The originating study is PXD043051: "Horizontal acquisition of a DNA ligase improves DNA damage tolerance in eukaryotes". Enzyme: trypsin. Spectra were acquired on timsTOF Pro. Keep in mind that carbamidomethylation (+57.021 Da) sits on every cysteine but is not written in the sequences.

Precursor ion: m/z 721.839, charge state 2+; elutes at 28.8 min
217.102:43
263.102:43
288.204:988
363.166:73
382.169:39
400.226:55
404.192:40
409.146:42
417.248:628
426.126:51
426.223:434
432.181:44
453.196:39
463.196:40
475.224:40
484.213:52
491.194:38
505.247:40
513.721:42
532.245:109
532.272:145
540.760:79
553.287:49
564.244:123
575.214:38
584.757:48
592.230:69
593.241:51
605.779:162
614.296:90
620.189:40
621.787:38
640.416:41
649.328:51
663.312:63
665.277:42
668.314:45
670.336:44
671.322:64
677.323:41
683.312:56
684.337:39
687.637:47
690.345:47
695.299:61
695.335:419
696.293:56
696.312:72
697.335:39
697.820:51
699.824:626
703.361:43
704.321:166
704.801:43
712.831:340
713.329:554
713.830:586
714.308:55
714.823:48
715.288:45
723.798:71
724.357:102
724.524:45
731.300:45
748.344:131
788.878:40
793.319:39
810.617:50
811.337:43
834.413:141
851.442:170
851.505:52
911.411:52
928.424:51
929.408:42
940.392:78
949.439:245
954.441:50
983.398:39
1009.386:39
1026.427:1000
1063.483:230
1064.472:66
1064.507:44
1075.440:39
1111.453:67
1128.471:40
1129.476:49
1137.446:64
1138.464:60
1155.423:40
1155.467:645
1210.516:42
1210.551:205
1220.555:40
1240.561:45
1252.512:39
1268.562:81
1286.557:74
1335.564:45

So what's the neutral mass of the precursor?
Mass (neutral) 1441.663 Da, computed as (m/z − 1.00728) × 2.

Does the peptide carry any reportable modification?
The answer is no.

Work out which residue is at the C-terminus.
Arginine [R].

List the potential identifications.
TNFNDRYDELR
Certainty: very high

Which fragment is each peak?
1026.427: b8 | 288.204: y2 | 1155.467: b9 | 417.248: y3 | 713.830: prec-NH3++ isotope | 713.329: prec-NH3++ | 426.223: y6++ | 695.335: y5 | 712.831: prec-H2O++ | 949.439: y7-NH3 | 1063.483: y8-NH3 | 1210.551: y9-NH3 | 851.442: y6 | 605.779: y9-NH3++ | 532.272: y4 | 834.413: y6-NH3 | 748.344: b6 | 564.244: a5 | 532.245: y8-NH3++ | 614.296: y9++ | 1268.562: b10 | 540.760: y8++ | 363.166: b3 | 592.230: b5 | 1137.446: b9-H2O | 671.322: y10++ | 1138.464: b9-NH3 | 400.226: y3-NH3 | 911.411: b7 | 1240.561: a10 | 731.300: b6-NH3 | 513.721: b8++ | 677.323: y5-H2O | 475.224: y7-NH3++ | 1009.386: b8-NH3 | 491.194: internal NFND | 575.214: b5-NH3

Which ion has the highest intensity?
Ion: b8. m/z: 1026.427. Corresponds to the first 8 residues (TNFNDRYD), charge 1+.

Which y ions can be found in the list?
y2, y3, y4, y5, y6, y8, y9 and y10.